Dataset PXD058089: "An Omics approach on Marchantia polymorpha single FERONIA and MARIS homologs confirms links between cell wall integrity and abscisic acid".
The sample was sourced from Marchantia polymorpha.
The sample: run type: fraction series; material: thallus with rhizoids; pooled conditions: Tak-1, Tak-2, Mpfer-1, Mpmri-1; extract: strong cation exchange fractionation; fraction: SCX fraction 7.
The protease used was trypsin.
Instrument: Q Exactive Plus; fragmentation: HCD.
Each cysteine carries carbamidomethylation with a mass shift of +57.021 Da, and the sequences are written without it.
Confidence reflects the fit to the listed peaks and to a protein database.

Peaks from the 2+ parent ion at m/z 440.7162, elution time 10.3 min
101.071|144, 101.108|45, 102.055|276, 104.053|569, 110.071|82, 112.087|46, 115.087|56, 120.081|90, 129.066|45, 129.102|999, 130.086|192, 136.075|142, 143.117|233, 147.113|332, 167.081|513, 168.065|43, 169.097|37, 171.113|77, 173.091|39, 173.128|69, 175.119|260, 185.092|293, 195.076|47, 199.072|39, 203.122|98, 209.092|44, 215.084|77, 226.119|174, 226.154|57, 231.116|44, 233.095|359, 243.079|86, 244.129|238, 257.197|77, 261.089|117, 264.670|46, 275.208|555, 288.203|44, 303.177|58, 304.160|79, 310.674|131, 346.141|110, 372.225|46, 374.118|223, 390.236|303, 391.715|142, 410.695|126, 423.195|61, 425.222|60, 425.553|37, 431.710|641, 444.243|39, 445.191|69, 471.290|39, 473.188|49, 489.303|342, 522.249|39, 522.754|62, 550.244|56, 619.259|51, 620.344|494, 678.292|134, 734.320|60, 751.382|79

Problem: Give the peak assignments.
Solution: 147.113 -> y1 +K; 275.208 -> y2 +K; 390.236 -> y3 +D; 489.303 -> y4 +V; 620.344 -> y5 +M; 310.674 -> y5^2; 751.382 -> y6 +M; 261.089 -> b2 +EM; 734.320 -> b6; 129.102 -> y1-H2O; 130.086 -> y1-NH3; 257.197 -> y2-H2O; 372.225 -> y3-H2O; 471.290 -> y4-H2O; 243.079 -> b2-H2O; 374.118 -> b3-H2O; 473.188 -> b4-H2O; 102.055 -> a1; 233.095 -> a2; 431.710 -> precursor-H2O^2; 203.122 -> MV-CO internal; 231.116 -> MV internal; 244.129 -> DK internal; 346.141 -> MVD internal; 101.108 -> imm(K); 104.053 -> imm(M)

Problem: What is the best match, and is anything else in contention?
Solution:
* EMMVDKK | secure